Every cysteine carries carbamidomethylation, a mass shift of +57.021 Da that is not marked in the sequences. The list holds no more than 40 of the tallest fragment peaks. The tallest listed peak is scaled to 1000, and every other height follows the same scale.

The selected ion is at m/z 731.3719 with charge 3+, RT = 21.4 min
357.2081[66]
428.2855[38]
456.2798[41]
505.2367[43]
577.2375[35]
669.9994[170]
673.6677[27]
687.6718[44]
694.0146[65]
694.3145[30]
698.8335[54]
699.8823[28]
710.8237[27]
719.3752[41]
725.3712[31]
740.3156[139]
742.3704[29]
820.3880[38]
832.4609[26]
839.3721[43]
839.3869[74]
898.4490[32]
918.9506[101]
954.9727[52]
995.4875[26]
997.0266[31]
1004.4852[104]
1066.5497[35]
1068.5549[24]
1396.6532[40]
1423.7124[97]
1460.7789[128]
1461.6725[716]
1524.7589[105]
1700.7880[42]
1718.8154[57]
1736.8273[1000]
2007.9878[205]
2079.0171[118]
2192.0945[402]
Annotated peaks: b4 357.2081 | a5 428.2855 | b5 456.2798 | y18(3+) 669.9994 | y12(2+) 698.8335 | parent-H2O(3+) 725.3712 | y6 740.3156 | y14(2+) 820.3880 | y7 839.3869 | y18-H2O(2+) 995.4875 | y18(2+) 1004.4852 | y9 1066.5497 | y12 1396.6532 | y13 1524.7589 | y15-H2O 1718.8154 | y15 1736.8273 | y18 2007.9878 | y19 2079.0171 | parent 2192.0945
Proposed peptides:
1) IATAVPDKNDTVKVYCNAGR: confident, 99%
PTMs: only the fixed ones
Monoisotopic mass: 2191.1056 Da
Share of listed intensity explained: 62%
Cleavages seen: 10 of 19
Protein: Thiosulfate sulfurtransferase PspE (pspE, P23857)
Protein positions: 52-71
Species: Escherichia coli
Neutral mass: 2191.094 Da
Order taken from the database: T3-A4, N9-T11, V12-K13, Y15-R20

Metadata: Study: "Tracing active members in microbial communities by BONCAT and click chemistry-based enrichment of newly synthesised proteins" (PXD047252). The study's record names Saccharomyces cerevisiae and Escherichia coli str. K-12 substr. W3110. Experimental condition: extract: newly synthesised protein eluate (amino acid-blocked streptavidin beads). Protease used: trypsin. Measurements were performed with Bruker Daltonics timsTOF series as the instrument.